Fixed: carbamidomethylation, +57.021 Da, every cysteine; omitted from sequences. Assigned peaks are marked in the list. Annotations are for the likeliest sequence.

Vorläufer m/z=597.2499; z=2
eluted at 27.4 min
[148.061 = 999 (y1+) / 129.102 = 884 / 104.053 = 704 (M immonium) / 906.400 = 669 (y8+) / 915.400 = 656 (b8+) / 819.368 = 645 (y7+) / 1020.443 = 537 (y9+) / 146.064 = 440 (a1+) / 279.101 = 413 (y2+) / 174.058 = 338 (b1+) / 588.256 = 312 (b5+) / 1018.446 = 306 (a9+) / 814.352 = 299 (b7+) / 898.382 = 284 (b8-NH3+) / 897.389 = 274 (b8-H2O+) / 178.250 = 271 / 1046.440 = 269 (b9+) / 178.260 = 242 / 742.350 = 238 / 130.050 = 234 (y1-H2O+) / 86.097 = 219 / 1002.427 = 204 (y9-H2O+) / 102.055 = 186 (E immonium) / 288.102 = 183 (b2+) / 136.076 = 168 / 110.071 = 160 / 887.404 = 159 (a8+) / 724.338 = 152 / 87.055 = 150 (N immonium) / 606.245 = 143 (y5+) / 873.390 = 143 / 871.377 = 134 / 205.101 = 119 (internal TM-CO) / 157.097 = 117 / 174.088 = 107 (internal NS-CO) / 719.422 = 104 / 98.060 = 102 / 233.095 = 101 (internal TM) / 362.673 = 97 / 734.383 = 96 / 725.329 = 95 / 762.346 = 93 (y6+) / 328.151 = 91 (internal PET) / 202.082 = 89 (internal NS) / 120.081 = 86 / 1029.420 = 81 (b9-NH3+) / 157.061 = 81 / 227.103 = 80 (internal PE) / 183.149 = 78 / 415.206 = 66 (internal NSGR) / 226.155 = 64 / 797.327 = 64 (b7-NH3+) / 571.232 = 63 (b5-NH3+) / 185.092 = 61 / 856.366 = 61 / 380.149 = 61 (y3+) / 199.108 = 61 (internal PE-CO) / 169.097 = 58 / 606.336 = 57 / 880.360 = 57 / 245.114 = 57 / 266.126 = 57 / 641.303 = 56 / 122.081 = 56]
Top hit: (ac)-MNSGRPETME [99%]
Formula: C46H76N14O19S2; Calculated mass: 1192.4853 Da; Error: -0.0 ppm; Bond coverage: 8 of 9; Source protein: Zinc finger CCHC domain-containing protein 17 (ZCCHC17, Q9NP64); Position in protein: 1-10; Taxon: Homo sapiens; Neutral mass: 1192.485 Da; Stretches of unproven order: P6-E7

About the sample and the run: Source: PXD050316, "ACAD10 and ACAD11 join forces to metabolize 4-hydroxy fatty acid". This one is from Homo sapiens. The study examines how ACAD10 and ACAD11 metabolize 4-hydroxy fatty acids and how ACAD10 is internally cleaved during maturation. This dataset contains proteomic analysis of HA-tagged ACAD10 pulled down from HepG2 cells, used to map the internal cleavage site of ACAD10 by searching with trypsin or GluC (semi-specific) digestion settings. Experimental condition: material: cell lysate affinity pull-down; extract: anti-HA pull-down. Digestion protease: Glu-C. The peptide ions were fragmented by HCD; the mass spectrometer was Orbitrap Fusion Lumos.